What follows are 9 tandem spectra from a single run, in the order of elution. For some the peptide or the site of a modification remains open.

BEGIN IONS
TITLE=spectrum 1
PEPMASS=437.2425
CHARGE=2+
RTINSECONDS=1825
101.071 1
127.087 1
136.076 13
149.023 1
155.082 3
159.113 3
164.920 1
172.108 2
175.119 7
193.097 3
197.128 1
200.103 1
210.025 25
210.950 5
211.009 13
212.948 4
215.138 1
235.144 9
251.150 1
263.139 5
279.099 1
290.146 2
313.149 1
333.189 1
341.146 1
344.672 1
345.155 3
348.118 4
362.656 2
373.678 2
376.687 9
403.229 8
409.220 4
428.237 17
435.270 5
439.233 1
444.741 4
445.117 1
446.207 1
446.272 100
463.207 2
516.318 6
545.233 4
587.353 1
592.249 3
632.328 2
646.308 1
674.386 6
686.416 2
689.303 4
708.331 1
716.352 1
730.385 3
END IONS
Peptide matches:
  QASALIDR | 0.95
Chemical formula: C36H64N12O13
Mass error: -1.3 ppm
Measured neutral mass: 872.470 Da
Peak annotations:
* 428.237 = precursor-H2O++
* 403.229 = y3
* 175.119 = y1
* 674.386 = y6
* 516.318 = y4
* 172.108 = a2
* 290.146 = y2
* 341.146 = b4-NH3
* 200.103 = b2
* 587.353 = y5
* 101.071 = a1

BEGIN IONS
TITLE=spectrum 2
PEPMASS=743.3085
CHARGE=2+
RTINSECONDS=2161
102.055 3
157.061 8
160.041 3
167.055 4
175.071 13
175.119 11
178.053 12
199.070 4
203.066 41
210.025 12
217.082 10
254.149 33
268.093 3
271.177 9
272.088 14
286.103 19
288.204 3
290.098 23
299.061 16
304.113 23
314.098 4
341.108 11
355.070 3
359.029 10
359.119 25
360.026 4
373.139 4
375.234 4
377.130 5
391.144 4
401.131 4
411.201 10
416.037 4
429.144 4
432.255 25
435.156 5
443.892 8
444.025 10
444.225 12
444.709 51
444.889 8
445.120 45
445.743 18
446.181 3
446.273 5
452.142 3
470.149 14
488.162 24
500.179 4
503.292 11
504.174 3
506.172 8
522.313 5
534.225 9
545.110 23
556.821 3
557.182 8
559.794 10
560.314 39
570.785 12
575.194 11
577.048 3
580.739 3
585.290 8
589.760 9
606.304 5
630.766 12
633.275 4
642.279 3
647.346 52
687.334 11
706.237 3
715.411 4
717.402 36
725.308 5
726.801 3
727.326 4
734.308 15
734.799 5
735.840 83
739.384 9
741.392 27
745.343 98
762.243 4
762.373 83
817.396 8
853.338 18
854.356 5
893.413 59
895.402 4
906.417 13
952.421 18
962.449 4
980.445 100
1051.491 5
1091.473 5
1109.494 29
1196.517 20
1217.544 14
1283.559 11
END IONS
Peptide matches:
  SDSSESMDSGAGSIR | 0.99
Chemical formula: C55H92N18O28S
Mass error: -1.7 ppm
Measured neutral mass: 1484.602 Da
Peak annotations:
* 980.445 = y10
* 745.343 = y8-NH3
* 762.373 = y8
* 893.413 = y9
* 647.346 = y7
* 203.066 = b2
* 560.314 = y6
* 1109.494 = y11
* 359.119 = b4-H2O
* 432.255 = y4
* 488.162 = b5-H2O
* 304.113 = internal SSE
* 290.098 = b3
* 1196.517 = y12
* 286.103 = internal SSE-H2O
* 734.308 = precursor-H2O++
* 272.088 = b3-H2O
* 175.071 = a2
* 175.119 = y1
* 503.292 = y5
* 575.194 = b6-H2O
* 1283.559 = y13
* 217.082 = internal SE
* 589.760 = y12-H2O++
* 271.177 = y2-NH3
* 506.172 = b5
* 435.156 = internal SESM
* 377.130 = b4
* 734.799 = precursor-NH3++
* 1091.473 = y11-H2O
* 633.275 = y13-H2O++
* 199.070 = internal SE-H2O
* 375.234 = y3
* 391.144 = internal SSES
* 102.055 = imm E
* 288.204 = y2
* 642.279 = y13++
* 706.237 = b7-H2O

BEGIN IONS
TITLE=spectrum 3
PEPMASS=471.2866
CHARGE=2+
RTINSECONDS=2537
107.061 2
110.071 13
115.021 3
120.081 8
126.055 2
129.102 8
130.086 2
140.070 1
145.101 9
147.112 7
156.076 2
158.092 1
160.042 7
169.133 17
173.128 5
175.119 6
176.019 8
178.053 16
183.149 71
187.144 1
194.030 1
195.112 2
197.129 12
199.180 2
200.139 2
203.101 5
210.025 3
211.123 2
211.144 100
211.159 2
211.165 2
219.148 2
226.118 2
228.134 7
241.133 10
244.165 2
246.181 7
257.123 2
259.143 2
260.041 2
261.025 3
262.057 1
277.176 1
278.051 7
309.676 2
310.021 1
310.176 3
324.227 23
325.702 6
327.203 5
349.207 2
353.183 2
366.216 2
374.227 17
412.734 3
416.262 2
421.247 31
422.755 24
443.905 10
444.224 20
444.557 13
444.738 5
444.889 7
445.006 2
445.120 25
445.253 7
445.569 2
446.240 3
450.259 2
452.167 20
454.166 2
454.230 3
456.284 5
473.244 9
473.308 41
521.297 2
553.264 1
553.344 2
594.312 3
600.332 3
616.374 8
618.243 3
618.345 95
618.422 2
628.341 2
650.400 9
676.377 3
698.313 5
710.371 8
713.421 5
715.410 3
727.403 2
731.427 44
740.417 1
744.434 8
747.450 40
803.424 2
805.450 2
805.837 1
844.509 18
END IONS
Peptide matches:
  PLLPATTTK | 0.99
Chemical formula: C43H76N10O13
Mass error: -0.7 ppm
Measured neutral mass: 940.559 Da
Peak annotations:
* 211.144 = b2
* 618.345 = y6
* 183.149 = a2
* 731.427 = y7
* 422.755 = y8++
* 324.227 = b3
* 844.509 = y8
* 129.102 = y1-H2O
* 147.112 = y1
* 203.101 = internal TT
* 713.421 = y7-H2O
* 600.332 = y6-H2O
* 366.216 = y7++
* 309.676 = y6++
* 450.259 = y4
* 130.086 = y1-NH3
* 349.207 = y3
* 521.297 = y5

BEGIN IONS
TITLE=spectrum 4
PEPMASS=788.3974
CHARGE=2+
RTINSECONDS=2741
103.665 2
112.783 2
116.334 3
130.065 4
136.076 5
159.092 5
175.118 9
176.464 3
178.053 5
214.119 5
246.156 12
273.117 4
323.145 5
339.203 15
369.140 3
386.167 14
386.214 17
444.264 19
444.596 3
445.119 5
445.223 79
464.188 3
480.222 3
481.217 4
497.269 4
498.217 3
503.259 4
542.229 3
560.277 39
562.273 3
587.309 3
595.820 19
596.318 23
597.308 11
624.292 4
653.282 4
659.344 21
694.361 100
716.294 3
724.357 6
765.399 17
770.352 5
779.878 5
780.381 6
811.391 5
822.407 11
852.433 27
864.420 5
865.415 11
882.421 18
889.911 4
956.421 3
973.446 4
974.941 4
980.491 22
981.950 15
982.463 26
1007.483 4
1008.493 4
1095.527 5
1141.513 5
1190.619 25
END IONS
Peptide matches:
  VNGDPLQSAPPNPNR | 0.99
Chemical formula: C66H106N22O23
Mass error: +0.1 ppm
Measured neutral mass: 1574.780 Da
Peak annotations:
* 694.361 = y6
* 852.433 = y8
* 1190.619 = y11
* 596.318 = y11++ isotope
* 980.491 = y9
* 595.820 = y11++
* 882.421 = b9
* 765.399 = y7
* 386.214 = y3
* 339.203 = internal PLQ
* 386.167 = b4
* 597.308 = y5
* 865.415 = b9-NH3
* 175.118 = y1
* 724.357 = b7
* 780.381 = precursor-NH3++ isotope
* 214.119 = b2
* 864.420 = b9-H2O
* 811.391 = b8
* 779.878 = precursor-NH3++
* 497.269 = internal PLQSA
* 587.309 = y11-NH3++
* 369.140 = b4-NH3

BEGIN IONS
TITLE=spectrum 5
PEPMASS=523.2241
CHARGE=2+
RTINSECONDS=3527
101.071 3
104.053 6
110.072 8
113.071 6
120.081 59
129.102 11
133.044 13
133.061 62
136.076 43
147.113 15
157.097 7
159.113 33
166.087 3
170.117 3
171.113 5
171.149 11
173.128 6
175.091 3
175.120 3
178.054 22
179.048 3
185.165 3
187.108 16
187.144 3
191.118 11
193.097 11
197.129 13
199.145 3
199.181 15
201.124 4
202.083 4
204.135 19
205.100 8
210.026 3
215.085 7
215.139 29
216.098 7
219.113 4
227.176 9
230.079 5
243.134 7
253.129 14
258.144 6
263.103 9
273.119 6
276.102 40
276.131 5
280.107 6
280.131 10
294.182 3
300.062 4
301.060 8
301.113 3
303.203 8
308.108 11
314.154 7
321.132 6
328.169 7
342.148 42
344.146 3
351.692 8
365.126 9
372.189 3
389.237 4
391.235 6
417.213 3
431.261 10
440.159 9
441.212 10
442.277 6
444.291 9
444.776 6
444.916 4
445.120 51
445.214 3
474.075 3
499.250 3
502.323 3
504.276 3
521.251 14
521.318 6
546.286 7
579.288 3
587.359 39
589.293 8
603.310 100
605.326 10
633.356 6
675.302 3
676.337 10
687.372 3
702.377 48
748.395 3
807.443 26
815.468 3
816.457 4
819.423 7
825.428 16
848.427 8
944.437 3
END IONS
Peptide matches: unknown
Measured neutral mass: 1044.434 Da

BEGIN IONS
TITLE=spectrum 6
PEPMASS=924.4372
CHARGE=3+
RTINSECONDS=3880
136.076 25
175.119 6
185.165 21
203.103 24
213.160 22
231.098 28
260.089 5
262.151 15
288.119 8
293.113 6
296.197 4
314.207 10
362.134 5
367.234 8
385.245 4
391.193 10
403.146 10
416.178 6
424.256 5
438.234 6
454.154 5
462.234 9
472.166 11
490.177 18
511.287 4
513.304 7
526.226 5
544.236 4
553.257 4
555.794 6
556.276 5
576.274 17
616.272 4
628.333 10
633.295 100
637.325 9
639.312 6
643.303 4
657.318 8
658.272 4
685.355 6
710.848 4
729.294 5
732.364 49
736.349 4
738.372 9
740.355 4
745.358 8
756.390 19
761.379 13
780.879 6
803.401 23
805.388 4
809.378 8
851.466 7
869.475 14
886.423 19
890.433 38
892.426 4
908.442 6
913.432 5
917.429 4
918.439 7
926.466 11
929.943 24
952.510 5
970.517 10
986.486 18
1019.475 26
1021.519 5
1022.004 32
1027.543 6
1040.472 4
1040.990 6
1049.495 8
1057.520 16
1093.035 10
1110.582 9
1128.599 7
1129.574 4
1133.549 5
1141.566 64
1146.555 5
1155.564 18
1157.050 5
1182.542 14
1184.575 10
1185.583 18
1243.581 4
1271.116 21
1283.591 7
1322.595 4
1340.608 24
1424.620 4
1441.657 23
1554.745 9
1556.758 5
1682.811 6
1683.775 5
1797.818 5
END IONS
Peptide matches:
  TEGDSPAAALSPQMHQELVQQDFSGK | 0.75
  something unlisted | 0.25
Measured neutral mass: 2770.290 Da
Peak annotations:
* 1141.566 = y21++
* 890.433 = y8-H2O
* 1022.004 = y18++
* 231.098 = b2
* 203.103 = a2
* 929.943 = y16++
* 1271.116 = y24++
* 886.423 = y15++
* 490.177 = b5
* 986.486 = y17++
* 1057.520 = y19++
* 472.166 = b5-H2O
* 403.146 = b4
* 1093.035 = y20++
* 288.119 = b3
* 809.378 = y7
* 918.439 = precursor-H2O+++
* 908.442 = y8
* 438.234 = y4
* 1133.549 = y10-NH3
* 913.432 = b10
* 260.089 = internal GDS
* 729.294 = b8
* 1021.519 = y9
* 424.256 = internal PAAAL
* 511.287 = internal PAAALS
* 658.272 = b7
* 553.257 = y5

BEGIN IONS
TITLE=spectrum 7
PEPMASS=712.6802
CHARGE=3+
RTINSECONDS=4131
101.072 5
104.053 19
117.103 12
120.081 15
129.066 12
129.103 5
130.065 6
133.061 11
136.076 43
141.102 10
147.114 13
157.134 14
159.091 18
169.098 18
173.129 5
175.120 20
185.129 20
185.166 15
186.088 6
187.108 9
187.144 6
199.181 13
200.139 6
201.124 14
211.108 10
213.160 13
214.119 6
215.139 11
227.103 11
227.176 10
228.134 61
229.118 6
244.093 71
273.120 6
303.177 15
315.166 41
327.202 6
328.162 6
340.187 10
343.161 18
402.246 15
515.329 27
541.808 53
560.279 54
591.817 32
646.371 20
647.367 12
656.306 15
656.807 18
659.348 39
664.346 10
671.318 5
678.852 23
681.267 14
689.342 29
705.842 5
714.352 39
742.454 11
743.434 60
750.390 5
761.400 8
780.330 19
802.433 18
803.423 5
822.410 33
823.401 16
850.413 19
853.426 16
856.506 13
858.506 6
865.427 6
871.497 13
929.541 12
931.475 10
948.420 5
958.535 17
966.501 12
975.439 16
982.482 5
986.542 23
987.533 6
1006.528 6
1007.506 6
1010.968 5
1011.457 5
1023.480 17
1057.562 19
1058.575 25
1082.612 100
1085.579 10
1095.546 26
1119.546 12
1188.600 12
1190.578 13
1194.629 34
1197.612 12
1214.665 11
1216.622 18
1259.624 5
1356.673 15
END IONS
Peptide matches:
  C(+57.02)TAGGAYVPAMADENIIVQR | 0.99
Chemical formula: C90H146N26O30S2
Mass error: +2.3 ppm
Measured neutral mass: 2135.019 Da
Peak annotations:
* 136.076 = imm Y
* 515.329 = y4
* 678.852 = y12++
* 175.120 = y1
* 104.053 = imm M
* 780.330 = b8
* 1057.562 = y9
* 303.177 = y2
* 402.246 = y3
* 1356.673 = y12
* 681.267 = b7
* 871.497 = y7
* 1188.600 = y10
* 742.454 = y6
* 865.427 = y16-NH3++
* 1259.624 = y11
* 948.420 = b10
* 101.072 = imm Q

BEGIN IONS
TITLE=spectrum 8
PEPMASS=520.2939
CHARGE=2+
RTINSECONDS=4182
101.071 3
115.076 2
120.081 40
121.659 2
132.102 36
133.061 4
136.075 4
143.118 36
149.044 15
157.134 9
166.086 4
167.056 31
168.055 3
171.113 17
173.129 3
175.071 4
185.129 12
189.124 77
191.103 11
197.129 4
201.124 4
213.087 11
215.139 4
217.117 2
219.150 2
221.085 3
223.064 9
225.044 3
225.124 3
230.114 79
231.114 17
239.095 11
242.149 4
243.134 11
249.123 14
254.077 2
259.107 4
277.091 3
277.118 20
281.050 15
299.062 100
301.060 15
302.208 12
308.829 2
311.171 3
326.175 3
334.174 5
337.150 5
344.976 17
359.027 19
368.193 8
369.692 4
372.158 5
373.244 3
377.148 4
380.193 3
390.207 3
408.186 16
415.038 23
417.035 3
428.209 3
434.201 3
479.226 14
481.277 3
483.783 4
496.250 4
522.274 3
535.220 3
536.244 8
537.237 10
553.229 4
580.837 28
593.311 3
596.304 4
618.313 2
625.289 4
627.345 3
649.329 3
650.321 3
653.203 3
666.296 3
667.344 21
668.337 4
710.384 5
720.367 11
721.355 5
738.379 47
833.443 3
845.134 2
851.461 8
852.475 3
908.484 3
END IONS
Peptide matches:
  LEQGPAAAIGL | 0.99
Chemical formula: C46H78N12O15
Mass error: +2.2 ppm
Measured neutral mass: 1038.573 Da
Peak annotations:
* 189.124 = y2
* 738.379 = b8
* 132.102 = y1
* 667.344 = b7
* 171.113 = y2-H2O
* 302.208 = y3
* 243.134 = b2
* 720.367 = b8-H2O
* 851.461 = b9
* 721.355 = b8-NH3
* 710.384 = a8
* 242.149 = internal AIG
* 215.139 = a2
* 596.304 = b6
* 101.071 = imm Q
* 650.321 = b7-NH3
* 481.277 = internal PAAAIG
* 649.329 = b7-H2O
* 311.171 = internal PAAA
* 373.244 = y4
* 225.124 = b2-H2O
* 908.484 = b10

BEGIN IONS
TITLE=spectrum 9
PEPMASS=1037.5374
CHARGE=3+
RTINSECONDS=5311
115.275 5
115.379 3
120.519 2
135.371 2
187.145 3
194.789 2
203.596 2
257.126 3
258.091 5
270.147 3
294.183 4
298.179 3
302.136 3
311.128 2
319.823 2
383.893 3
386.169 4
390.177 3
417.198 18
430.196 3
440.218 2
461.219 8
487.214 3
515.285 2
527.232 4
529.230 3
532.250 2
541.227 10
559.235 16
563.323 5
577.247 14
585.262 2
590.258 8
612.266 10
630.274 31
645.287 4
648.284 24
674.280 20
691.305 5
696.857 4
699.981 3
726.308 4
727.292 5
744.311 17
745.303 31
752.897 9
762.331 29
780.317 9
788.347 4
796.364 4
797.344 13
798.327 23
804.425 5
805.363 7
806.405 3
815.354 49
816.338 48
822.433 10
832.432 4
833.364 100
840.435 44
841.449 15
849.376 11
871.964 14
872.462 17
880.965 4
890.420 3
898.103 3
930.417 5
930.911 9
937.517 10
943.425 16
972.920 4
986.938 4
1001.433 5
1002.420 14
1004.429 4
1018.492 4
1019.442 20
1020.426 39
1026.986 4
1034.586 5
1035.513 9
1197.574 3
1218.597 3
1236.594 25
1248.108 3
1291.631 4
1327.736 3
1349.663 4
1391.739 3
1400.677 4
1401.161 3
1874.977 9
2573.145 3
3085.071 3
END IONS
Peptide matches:
  RLNDNGGLPPGEGLLGTVLPPVPATPC(+57.02)PTAE picked at isotope +1 | 0.60
  something unlisted | 0.40
Measured neutral mass: 3109.590 Da (M+1 peak)
Peak annotations:
* 840.435 = b8
* 1236.594 = y12
* 674.280 = y6
* 417.198 = y4
* 872.462 = b18-NH3++
* 943.425 = y9
* 871.964 = b18-H2O++
* 937.517 = b19++
* 822.433 = b8-H2O
* 880.965 = b18++
* 1349.663 = y13
* 1218.597 = y12-H2O
* 302.136 = y3-H2O

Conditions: The biological material was derived from Rattus norvegicus. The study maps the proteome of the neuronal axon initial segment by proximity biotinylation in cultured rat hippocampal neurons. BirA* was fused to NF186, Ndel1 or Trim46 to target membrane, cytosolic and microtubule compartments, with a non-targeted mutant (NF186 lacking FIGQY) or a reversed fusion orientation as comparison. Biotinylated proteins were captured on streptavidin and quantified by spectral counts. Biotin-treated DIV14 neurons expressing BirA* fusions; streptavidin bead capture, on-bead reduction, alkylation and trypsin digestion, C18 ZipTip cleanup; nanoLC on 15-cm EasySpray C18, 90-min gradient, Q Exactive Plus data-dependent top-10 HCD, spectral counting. Experimental condition: strain: Sprague-Dawley; material: primary hippocampal neurons; extract: streptavidin pull-down of biotinylated proteins. Digestion: trypsin. Fragmentation type: HCD.